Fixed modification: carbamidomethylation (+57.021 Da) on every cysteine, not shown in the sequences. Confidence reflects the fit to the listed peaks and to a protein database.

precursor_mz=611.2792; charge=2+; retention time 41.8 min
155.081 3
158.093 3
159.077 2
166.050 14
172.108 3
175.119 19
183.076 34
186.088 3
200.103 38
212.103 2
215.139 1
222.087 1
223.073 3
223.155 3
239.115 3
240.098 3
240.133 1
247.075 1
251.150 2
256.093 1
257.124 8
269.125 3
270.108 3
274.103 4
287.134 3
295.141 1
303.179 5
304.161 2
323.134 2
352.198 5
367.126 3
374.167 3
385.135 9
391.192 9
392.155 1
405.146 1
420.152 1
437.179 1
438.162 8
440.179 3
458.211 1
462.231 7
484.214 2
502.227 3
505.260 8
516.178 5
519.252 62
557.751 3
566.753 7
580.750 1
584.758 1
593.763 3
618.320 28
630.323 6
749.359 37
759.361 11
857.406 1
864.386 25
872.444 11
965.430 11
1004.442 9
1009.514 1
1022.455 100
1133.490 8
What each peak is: 175.119 = y1+ +R | 304.161 = y2+ +E | 391.192 = y3+ +S | 462.231 = y4+ +A | 519.252 = y5+ +G | 618.320 = y6+ +V | 749.359 = y7+ +M | 864.386 = y8+ +D | 965.430 = y9+ +T | 1022.455 = y10+ +G | 200.103 = b2+ +AQ | 257.124 = b3+ +G | 158.093 = y1-NH3+ | 287.134 = y2-NH3+ | 374.167 = y3-NH3+ | 502.227 = y5-NH3+ | 1004.442 = y10-H2O+ | 1133.490 = y11-NH3+ | 566.753 = y11-H2O++ | 183.076 = b2-NH3+ | 239.115 = b3-H2O+ | 240.098 = b3-NH3+ | 172.108 = a2+ | 159.077 = internal GT | 186.088 = internal QG | 247.075 = internal DM | 256.093 = internal GTD-H2O | 274.103 = internal GTD | 405.146 = internal GTDM
What it could be: {"AQGTDMVGASER": 0.99}
Modified residues: none
Elemental formula: C47H80N16O20S
Intensity explained: 77%
Backbone bonds with an ion: 10 of 11
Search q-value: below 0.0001
Protein's organism: Ruegeria pomeroyi
Precursor neutral mass: 1220.544 Da
Stretches of unproven order: A1-Q2

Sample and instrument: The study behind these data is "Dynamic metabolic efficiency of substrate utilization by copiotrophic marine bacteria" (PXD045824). Species in the dataset: Alteromonas macleodii and Ruegeria pomeroyi DSS-3. Sample conditions: strain: DSS-3; material: cells; medium: acetate. The protease used was trypsin. Note that the instrument was Orbitrap Fusion.